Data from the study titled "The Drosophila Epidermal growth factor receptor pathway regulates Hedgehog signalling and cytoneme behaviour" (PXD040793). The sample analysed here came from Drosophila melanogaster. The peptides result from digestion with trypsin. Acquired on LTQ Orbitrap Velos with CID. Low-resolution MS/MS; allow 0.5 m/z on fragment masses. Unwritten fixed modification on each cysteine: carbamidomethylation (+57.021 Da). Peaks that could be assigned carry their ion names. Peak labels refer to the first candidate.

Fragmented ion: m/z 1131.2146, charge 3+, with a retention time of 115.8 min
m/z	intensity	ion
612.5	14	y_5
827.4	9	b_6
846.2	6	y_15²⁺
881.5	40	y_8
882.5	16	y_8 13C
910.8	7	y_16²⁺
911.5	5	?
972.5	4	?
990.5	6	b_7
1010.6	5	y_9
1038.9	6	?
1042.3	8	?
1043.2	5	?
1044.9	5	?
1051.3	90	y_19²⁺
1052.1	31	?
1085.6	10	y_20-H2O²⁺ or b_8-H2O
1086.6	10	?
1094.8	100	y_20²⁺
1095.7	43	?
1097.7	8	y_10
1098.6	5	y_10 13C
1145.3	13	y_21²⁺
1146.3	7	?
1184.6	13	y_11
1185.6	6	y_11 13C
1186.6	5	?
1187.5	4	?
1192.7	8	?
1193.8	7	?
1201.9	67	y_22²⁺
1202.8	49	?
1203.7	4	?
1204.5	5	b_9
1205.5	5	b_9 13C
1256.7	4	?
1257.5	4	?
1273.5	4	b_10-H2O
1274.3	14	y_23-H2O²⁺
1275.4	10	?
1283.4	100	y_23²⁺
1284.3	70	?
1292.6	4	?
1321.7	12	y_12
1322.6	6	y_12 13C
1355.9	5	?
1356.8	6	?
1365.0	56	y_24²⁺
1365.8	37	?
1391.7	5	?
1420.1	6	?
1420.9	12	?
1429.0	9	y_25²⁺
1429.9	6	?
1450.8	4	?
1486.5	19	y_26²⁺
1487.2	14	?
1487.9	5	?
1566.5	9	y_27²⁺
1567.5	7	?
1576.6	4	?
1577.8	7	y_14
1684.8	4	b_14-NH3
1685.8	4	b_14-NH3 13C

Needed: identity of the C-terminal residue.
Arginine (R).

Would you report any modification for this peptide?
Modifications to report: none.

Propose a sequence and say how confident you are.
FLCDQYYLTSPALEIQQHSSEPGDNLPIR
Estimated probability: 0.99

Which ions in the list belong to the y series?
y5, y8, y9, y10, y11, y12, y14, y15, y16, y19, y20, y21, y22, y23, y24, y25, y26 and y27.

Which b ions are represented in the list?
b6, b7 and b9.

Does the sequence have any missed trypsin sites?
Missed sites: 0.